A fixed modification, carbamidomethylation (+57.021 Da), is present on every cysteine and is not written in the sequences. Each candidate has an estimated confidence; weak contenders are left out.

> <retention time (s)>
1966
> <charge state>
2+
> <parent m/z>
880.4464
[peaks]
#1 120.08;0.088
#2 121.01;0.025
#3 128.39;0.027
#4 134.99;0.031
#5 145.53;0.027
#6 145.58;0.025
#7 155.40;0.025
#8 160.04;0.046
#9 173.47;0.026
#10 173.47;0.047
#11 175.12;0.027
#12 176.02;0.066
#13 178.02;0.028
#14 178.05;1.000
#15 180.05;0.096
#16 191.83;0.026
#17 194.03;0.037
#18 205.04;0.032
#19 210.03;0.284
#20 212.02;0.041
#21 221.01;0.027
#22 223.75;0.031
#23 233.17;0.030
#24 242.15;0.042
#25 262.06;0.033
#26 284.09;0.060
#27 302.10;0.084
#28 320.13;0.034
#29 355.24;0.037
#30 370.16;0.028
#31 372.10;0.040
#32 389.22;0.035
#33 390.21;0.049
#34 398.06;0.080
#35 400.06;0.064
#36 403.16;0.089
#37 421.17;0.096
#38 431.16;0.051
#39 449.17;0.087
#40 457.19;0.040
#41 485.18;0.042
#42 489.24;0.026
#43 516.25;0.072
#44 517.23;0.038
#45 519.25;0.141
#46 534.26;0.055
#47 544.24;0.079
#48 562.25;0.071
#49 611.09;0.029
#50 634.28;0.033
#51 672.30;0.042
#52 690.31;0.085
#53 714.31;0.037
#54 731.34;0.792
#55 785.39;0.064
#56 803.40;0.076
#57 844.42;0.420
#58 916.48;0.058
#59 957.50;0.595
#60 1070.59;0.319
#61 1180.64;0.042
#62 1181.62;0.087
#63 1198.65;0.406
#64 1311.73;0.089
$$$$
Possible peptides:
* EGDFIQILLPDESQR (confident, 99%)
Chemical formula: C77H122N20O27
Matched intensity: 62%
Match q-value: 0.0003
Organism: Kuenenia stuttgartiensis
Annotated peaks: 175.12 [y1], 390.21 [y3], 519.25 [y4], 634.28 [y5], 731.34 [y6], 844.42 [y7], 957.50 [y8], 1070.59 [y9], 1198.65 [y10], 1311.73 [y11], 302.10 [b3], 449.17 [b4], 562.25 [b5], 690.31 [b6], 803.40 [b7], 916.48 [b8], 714.31 [y6-17], 1180.64 [y10-18], 1181.62 [y10-17], 284.09 [b3-18], 431.16 [b4-18], 544.24 [b5-18], 672.30 [b6-18], 785.39 [b7-18], 421.17 [a4], 534.26 [a5], 242.15 [internal-IQ], 320.13 [internal-GDF], 355.24 [internal-IQI], 389.22 [internal-FIQ], 120.08 [Imm-F]

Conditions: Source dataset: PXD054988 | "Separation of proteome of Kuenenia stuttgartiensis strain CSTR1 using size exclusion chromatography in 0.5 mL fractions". Taxonomy: Candidatus Kuenenia stuttgartensis. Experimental condition: run type: fraction series; strain: CSTR1; material: cell extract; extract: size exclusion fraction F3 (0.5 mL); fraction: F3. The digest was prepared with trypsin. Run on Orbitrap Fusion, fragmented with HCD.